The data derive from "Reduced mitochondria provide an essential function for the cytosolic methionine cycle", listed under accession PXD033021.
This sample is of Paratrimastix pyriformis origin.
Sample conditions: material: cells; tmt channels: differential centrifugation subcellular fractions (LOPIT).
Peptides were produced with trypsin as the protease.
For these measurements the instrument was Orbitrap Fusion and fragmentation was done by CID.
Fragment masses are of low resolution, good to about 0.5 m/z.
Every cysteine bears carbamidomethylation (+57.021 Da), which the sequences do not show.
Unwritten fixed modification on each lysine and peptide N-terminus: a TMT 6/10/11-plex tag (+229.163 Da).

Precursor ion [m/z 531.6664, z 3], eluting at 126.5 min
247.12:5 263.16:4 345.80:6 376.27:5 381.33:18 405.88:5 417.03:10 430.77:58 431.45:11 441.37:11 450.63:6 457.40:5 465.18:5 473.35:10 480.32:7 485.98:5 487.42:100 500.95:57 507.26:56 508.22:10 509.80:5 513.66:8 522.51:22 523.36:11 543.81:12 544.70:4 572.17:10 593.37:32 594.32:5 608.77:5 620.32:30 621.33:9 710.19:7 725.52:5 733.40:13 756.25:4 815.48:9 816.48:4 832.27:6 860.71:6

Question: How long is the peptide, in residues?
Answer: Length: 12 residues.

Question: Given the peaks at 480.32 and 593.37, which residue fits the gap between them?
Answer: Subtraction gives 113.05, which matches the residue mass of leucine or isoleucine (L/I) (113.08).

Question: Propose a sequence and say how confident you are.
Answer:
1) LHLPAVLLGFQR	firm, 99%

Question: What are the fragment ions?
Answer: 507.26 is y4, 620.32 is y5, 733.40 is y6, 417.03 is y7++, 500.95 is y9++, 480.32 is b2, 593.37 is b3, 345.80 is b4++, 381.33 is b5++, 430.77 is b6++, 487.42 is b7++, 543.81 is b8++, 572.17 is b9++, 815.48 is y7-NH3, 508.22 is y4 iso1, 594.32 is b3 iso1, 621.33 is y5 iso1, 816.48 is y7-NH3 iso1

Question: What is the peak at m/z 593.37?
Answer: You are looking at b3 at m/z 593.37, which corresponds to the first 3 residues (LHL), charge 1+.

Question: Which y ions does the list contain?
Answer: y4, y5, y6, y7 and y9.